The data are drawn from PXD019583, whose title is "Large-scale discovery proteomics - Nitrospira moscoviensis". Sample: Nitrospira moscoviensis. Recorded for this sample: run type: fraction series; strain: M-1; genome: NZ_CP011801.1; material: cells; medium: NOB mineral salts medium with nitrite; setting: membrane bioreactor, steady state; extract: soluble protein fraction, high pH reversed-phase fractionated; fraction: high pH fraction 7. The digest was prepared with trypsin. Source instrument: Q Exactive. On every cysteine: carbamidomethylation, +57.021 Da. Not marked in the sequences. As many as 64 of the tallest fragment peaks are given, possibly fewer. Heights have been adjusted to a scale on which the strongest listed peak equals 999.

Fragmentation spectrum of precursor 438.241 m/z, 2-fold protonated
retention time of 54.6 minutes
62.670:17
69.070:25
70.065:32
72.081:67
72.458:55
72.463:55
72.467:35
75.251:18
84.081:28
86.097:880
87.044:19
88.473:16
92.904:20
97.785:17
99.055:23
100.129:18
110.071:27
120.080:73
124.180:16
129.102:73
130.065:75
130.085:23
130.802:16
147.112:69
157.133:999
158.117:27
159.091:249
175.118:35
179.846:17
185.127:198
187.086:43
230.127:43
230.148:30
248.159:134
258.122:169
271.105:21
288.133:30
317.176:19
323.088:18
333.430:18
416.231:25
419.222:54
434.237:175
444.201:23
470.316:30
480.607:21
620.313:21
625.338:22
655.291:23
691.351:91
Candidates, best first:
* AIAWWTK [0.99]
PTMs: none
Elemental formula: C44H62N10O9
Theoretical neutral mass: 874.4701 Da
Intensity explained: 77%
Bonds covered: 5 of 6
Species: Nitrospira moscoviensis
Precursor neutral mass: 874.467 Da
Ion assignments:
62.670:17 (unassigned)
69.070:25 (unassigned)
70.065:32 (unassigned)
72.081:67 (unassigned)
72.458:55 (unassigned)
72.463:55 (unassigned)
72.467:35 (unassigned)
75.251:18 (unassigned)
84.081:28 (imm K-NH3)
86.097:880 (imm L/I)
87.044:19 (unassigned)
88.473:16 (unassigned)
92.904:20 (unassigned)
97.785:17 (unassigned)
99.055:23 (unassigned)
100.129:18 (unassigned)
110.071:27 (unassigned)
120.080:73 (unassigned)
124.180:16 (unassigned)
129.102:73 (y1-H2O)
130.065:75 (unassigned)
130.085:23 (y1-NH3)
130.802:16 (unassigned)
147.112:69 (y1)
157.133:999 (a2)
158.117:27 (unassigned)
159.091:249 (imm W)
175.118:35 (unassigned)
179.846:17 (unassigned)
185.127:198 (b2)
187.086:43 (unassigned)
230.127:43 (int AW-CO)
230.148:30 (y2-H2O)
248.159:134 (y2)
258.122:169 (int AW)
271.105:21 (unassigned)
288.133:30 (int WT)
317.176:19 (unassigned)
323.088:18 (unassigned)
333.430:18 (unassigned)
416.231:25 (y3-H2O)
419.222:54 (unassigned)
434.237:175 (y3)
444.201:23 (int AWW)
470.316:30 (unassigned)
480.607:21 (unassigned)
620.313:21 (y4)
625.338:22 (unassigned)
655.291:23 (unassigned)
691.351:91 (y5)